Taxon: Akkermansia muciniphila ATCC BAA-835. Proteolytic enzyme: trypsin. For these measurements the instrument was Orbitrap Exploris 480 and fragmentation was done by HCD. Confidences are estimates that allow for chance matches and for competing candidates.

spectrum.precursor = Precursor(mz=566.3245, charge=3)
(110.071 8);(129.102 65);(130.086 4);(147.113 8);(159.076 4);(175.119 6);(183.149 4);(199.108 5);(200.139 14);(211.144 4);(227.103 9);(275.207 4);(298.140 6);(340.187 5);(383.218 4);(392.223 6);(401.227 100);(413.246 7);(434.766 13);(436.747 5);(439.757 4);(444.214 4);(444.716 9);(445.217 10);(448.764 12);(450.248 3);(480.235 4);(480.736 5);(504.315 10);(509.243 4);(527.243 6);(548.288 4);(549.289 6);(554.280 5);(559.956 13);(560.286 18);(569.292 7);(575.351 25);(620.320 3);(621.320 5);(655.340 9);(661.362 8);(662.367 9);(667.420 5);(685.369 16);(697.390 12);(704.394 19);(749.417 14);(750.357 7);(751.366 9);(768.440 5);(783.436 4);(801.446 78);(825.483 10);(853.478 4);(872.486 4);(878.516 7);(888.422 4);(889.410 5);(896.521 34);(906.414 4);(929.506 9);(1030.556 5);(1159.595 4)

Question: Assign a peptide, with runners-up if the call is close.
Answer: AKKPLETGAPEASAAKK 0.99

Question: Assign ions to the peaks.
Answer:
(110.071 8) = ?;(129.102 65) = y1-H2O;(130.086 4) = y1-NH3;(147.113 8) = y1;(159.076 4) = internal-TG;(175.119 6) = ?;(183.149 4) = internal-PL-CO;(199.108 5) = internal-PE-CO;(200.139 14) = b2;(211.144 4) = internal-PL;(227.103 9) = internal-PE;(275.207 4) = y2;(298.140 6) = internal-APE;(340.187 5) = internal-PLE;(383.218 4) = ?;(392.223 6) = y8-H2O 2+;(401.227 100) = y8 2+;(413.246 7) = b8 2+;(434.766 13) = ?;(436.747 5) = y9 2+;(439.757 4) = b9-H2O 2+;(444.214 4) = ?;(444.716 9) = ?;(445.217 10) = ?;(448.764 12) = b9 2+;(450.248 3) = ?;(480.235 4) = ?;(480.736 5) = ?;(504.315 10) = y5;(509.243 4) = ?;(527.243 6) = internal-PEASAA;(548.288 4) = ?;(549.289 6) = ?;(554.280 5) = ?;(559.956 13) = ?;(560.286 18) = ?;(569.292 7) = internal-PLETGA;(575.351 25) = y6;(620.320 3) = ?;(621.320 5) = ?;(655.340 9) = ?;(661.362 8) = ?;(662.367 9) = ?;(667.420 5) = b6;(685.369 16) = y14 2+;(697.390 12) = ?;(704.394 19) = y7;(749.417 14) = y15 2+;(750.357 7) = ?;(751.366 9) = ?;(768.440 5) = ?;(783.436 4) = y8-H2O;(801.446 78) = y8;(825.483 10) = b8;(853.478 4) = ?;(872.486 4) = y9;(878.516 7) = b9-H2O;(888.422 4) = ?;(889.410 5) = ?;(896.521 34) = b9;(906.414 4) = ?;(929.506 9) = y10;(1030.556 5) = y11;(1159.595 4) = y12

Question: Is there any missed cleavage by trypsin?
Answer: 2 found, after K2 and K16.

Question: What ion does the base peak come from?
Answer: Ion: y8 2+. m/z: 401.227. Corresponds to the last 8 residues (PEASAAKK), charge 2+.